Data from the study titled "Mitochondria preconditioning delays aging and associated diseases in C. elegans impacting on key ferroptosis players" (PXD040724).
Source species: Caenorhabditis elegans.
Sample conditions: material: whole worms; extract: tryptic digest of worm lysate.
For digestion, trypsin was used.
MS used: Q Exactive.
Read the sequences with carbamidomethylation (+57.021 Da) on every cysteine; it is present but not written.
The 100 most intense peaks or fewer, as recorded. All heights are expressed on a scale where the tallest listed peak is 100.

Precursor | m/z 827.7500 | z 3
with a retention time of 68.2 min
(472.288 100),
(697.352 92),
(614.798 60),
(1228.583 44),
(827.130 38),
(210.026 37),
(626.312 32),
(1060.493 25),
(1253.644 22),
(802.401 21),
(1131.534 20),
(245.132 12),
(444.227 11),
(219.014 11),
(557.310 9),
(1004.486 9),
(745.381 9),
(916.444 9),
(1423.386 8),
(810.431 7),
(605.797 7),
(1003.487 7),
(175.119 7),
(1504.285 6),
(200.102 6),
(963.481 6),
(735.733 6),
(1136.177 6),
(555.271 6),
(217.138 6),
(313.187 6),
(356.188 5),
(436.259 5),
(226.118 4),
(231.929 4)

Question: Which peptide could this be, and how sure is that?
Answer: LMAQIPKEEAAAPAGSNGSADPTVR
Estimated probability: 99%

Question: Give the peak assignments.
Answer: 175.12 = y1, 200.10 = internal-AQ, 217.14 = a2, 226.12 = internal-PAG, 245.13 = b2, 313.19 = internal-AQI, 444.23 = b4, 472.29 = y4, 557.31 = b5, 605.80 = y13-H2O 2+, 614.80 = y13 2+, 626.31 = internal-PKEEAA, 745.38 = y7, 802.40 = y8, 916.44 = y9, 1003.49 = y10, 1060.49 = y11, 1131.53 = y12, 1228.58 = y13, 1253.64 = b12

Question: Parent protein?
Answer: Receptor-mediated endocytosis 1 isoform II (Q7KFZ3), residues 673 to 697 (shared; other genes: 1).

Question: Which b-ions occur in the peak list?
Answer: b2, b4, b5 and b12.

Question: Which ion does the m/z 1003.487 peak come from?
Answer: The peak at m/z 1003.487 belongs to y10, i.e. the last 10 residues (SNGSADPTVR), charge 1+.